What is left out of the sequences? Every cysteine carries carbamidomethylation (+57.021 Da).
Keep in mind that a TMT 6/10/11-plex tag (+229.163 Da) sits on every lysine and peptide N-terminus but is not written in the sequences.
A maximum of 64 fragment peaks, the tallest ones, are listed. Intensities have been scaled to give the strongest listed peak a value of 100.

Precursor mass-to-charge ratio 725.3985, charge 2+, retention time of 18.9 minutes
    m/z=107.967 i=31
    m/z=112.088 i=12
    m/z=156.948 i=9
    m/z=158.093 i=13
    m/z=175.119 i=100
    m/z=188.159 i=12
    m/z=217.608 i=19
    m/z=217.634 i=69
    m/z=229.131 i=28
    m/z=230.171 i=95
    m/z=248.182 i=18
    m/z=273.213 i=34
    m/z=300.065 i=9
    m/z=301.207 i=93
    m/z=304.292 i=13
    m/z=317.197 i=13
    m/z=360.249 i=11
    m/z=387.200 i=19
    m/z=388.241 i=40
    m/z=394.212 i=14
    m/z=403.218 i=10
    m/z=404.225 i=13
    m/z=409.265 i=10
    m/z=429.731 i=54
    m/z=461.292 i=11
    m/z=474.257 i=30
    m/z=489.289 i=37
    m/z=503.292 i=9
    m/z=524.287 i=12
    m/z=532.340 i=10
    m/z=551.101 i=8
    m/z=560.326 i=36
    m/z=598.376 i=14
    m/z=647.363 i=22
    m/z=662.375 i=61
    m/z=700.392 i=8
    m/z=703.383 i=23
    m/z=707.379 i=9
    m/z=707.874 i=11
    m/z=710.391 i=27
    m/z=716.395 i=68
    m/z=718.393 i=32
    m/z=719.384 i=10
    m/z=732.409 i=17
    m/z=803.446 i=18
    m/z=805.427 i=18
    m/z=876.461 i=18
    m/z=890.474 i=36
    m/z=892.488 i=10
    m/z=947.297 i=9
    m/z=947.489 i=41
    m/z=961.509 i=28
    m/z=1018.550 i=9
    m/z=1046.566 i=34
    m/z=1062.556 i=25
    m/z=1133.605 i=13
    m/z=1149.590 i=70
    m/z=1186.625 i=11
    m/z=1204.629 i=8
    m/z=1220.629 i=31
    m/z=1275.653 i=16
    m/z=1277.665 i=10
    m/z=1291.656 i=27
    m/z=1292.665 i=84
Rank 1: ASTASASAAVSAAR
Conf.: near certain
Modified residues: only the fixed ones | Chemical formula: C56[13C]4H105N18[15N]O22 | Calculated monoisotopic mass: 1448.7786 Da | Precursor mass error: +2.6 ppm | Intensity explained: 61% | Cleavages seen: 13 of 13 | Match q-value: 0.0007 | Source protein: Serine/threonine-protein kinase MARK2 (Mark2, A0A8I5Y7M0) | Organism: Rattus norvegicus | Measured neutral mass: 1448.782 Da | Order not fixed by the main ion series: none
Peak assignments: 175.119 y_1, 230.171 whole tag, 301.207 b_1, 1149.590 y_13, 716.395 parent-H2O^2, 947.489 b_9, 388.241 b_2, 489.289 b_3, 560.326 b_4, 890.474 y_10, 273.213 a_1, 1046.566 b_10, 718.393 b_6, 229.131 y_2-NH3, 961.509 y_11, 1062.556 y_12, 647.363 b_5, 387.200 y_4-NH3, 876.461 b_8, 805.427 b_7, 803.446 y_9, 732.409 y_8, 1275.653 b_13, 404.225 y_4, 158.093 y_1-NH3, 1133.605 b_11, 317.197 y_3, 112.088 immonium R-NH3, 360.249 a_2, 1186.625 b_12-H2O, 461.292 a_3, 503.292 y_5, 700.392 b_6-H2O, 1204.629 b_12

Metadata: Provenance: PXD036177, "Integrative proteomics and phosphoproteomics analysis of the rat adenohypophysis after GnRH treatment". Sample organism: Rattus norvegicus. Sample conditions: material: adenohypophysis; multiplexed conditions: negative control and GnRH (gonadorelin) treated. Digestion was done with trypsin. Note that the data were acquired on Q Exactive HF with HCD fragmentation.